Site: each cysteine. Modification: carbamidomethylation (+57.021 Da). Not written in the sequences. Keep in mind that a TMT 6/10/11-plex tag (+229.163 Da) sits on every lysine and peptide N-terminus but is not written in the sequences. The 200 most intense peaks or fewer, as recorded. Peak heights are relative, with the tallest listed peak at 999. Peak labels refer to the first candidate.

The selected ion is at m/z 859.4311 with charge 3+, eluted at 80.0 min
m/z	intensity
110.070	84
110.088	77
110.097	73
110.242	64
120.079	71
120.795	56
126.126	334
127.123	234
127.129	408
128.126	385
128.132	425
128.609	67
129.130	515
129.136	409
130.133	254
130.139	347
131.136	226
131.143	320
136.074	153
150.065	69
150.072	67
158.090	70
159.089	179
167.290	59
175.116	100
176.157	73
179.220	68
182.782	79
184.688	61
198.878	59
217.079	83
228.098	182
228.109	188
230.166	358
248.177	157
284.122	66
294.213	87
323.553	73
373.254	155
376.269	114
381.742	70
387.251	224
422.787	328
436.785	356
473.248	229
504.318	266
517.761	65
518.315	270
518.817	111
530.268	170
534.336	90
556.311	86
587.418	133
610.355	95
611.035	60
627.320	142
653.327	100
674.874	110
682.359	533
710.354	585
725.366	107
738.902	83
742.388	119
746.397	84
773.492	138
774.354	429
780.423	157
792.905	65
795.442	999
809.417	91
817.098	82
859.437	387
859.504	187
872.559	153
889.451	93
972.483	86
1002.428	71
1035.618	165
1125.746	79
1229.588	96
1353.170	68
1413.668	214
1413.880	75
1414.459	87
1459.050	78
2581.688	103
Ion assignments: 175.12 y1 +R, 587.42 b1 +K, 294.21 b1++, 773.49 b2 +W, 387.25 b2++, 872.56 b3 +V, 436.79 b3++, 1035.62 b4 +Y, 518.32 b4++, 610.36 b6++ +PS, 674.87 b7++ +E, 738.90 b8++ +Q, 158.09 y1-NH3, 556.31 y5-CH4SO, 742.39 y6-CH4SO, 889.45 y7-CH4SO, 120.08 immonium F, 136.07 immonium Y, 159.09 immonium W, 230.17 tag ion, 126.13 tag reporter, 127.12 tag reporter, 127.13 tag reporter, 128.13 tag reporter, 128.13 tag reporter, 129.13 tag reporter, 129.14 tag reporter, 130.13 tag reporter, 130.14 tag reporter, 131.14 tag reporter, 131.14 tag reporter, 518.82 b4++ iso1
Ranked matches:
1. KWVYPSEQM[Oxidation]FWNAM[Oxidation]LR: 0.99
Mods: oxidation on M9 and oxidation on M14 | Formula: C114[13C]8H180N26[15N]2O29S2 | Precursor error: -15.8 ppm | Share of listed intensity explained: 46% | Backbone bonds with an ion: 8 of 15 | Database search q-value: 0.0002 | Protein: Holocytochrome c-type synthase (Hccs, P53702) | Taxon: Mus musculus | Neutral mass: 2575.271 Da | Order taken from the database: P5-S6, M9-L15

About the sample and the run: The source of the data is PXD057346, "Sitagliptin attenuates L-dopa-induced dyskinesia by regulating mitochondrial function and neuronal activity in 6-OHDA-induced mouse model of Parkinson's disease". In terms of species, the sample is from Mus musculus. Experimental condition: run type: fraction series; material: striatum; mixed conditions: vehicle + L-dopa and sitagliptin + L-dopa; fraction: fraction 03. The proteins had been digested by trypsin. Tandem mass spectra were obtained on Orbitrap Exploris 240 by means of HCD fragmentation.